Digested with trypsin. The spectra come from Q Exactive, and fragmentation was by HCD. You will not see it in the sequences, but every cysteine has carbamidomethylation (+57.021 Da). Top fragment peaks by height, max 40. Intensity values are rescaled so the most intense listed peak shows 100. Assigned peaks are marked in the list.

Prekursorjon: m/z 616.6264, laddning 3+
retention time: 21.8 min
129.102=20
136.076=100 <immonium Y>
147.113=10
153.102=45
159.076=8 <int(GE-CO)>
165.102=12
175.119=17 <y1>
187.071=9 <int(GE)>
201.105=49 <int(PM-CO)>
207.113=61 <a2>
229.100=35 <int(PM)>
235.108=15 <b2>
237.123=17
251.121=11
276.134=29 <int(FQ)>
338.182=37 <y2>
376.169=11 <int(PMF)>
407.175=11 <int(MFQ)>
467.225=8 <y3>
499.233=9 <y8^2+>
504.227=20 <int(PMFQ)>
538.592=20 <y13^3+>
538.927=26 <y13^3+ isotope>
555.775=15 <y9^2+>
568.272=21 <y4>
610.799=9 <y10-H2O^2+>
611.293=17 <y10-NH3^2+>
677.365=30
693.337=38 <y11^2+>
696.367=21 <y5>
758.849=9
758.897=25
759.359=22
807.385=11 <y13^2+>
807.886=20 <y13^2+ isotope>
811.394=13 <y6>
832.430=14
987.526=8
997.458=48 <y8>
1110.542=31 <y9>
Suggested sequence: YAPMFQIGEDKTEYR (0.50); else YAPMFQLGEDKTEYR (0.50)
Precursor neutral mass: 1846.857 Da